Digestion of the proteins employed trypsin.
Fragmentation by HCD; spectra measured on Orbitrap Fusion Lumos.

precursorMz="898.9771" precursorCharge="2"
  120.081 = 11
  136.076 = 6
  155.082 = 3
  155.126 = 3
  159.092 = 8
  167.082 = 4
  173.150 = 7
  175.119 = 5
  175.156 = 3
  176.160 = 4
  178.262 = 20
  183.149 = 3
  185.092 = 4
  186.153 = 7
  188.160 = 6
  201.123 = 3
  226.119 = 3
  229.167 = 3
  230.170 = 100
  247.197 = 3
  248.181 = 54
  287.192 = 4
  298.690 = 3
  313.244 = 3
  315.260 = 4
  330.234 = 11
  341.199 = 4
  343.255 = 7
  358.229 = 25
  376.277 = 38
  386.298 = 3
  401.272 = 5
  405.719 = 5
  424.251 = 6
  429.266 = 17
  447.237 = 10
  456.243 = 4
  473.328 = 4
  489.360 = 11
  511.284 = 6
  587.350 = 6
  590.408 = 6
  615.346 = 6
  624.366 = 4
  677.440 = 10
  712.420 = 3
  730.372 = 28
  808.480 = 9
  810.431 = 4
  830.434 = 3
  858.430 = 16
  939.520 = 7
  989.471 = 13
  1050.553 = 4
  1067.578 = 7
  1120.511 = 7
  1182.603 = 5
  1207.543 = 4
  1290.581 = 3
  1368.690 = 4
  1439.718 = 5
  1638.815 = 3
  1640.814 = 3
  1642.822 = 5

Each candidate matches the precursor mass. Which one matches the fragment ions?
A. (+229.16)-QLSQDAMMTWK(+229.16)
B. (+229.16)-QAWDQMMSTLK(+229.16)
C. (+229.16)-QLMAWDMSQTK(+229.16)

B
b and y ions matched in the spectrum: 3 for A, 18 for B and 3 for C.

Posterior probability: 99%
Peak annotations:
230.170 → intact tag
376.277 → y1
730.372 → b4
358.229 → b1
429.266 → b2
858.430 → b5
989.471 → b6
330.234 → a1
489.360 → y2
677.440 → y4
808.480 → y5
159.092 → Imm-W
1067.578 → y7
939.520 → y6
1120.511 → b7
587.350 → a3
590.408 → y3
615.346 → b3
1182.603 → y8
401.272 → a2
1439.718 → y10
1207.543 → b8
1368.690 → y9
1050.553 → y7-NH3
1290.581 → b9-H2O
830.434 → a5